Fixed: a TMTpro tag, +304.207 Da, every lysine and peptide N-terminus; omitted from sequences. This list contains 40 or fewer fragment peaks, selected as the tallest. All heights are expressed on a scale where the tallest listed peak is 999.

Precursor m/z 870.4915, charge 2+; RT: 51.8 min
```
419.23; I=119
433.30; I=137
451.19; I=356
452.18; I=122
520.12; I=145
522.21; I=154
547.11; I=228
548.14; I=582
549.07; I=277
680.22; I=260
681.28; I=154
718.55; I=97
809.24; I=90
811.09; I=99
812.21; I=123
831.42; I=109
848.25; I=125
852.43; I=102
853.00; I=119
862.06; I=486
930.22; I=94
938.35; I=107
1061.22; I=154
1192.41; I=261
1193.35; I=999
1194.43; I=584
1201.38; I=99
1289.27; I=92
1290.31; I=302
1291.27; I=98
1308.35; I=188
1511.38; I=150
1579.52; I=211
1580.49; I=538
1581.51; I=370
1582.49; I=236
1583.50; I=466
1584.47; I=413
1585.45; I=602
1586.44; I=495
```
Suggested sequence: NEPGTGTVSAAK
Posterior probability: 99%
Not ruled out: none found
Modified residues: only the fixed ones; Formula: C62[13C]14H128N16[15N]4O25; Calculated mass: 1738.9711 Da; Matched intensity: 23%; Backbone bonds with an ion: 5 of 11
Interpreted peaks:
548.14  b2
451.19  y1
549.07  b2+i
1192.41  y10
680.22  y4
522.21  y2
520.12  a2
452.18  y1+i
419.23  b1
1201.38  b10-NH3

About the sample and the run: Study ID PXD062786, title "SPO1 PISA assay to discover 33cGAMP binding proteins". Source organism: Bacillus phage SPO1. Recorded for this sample: material: phage-infected cell lysate; extract: soluble protein after heat treatment (PISA); multiplexed conditions: buffer control, 3′3′-cGAMP 200 µM, 3′3′-cGG 200 µM; heat gradient 48–58 °C. The proteins had been digested by trypsin. Acquired on Orbitrap Eclipse with CID. Fragment masses are of low resolution, good to about 0.5 m/z.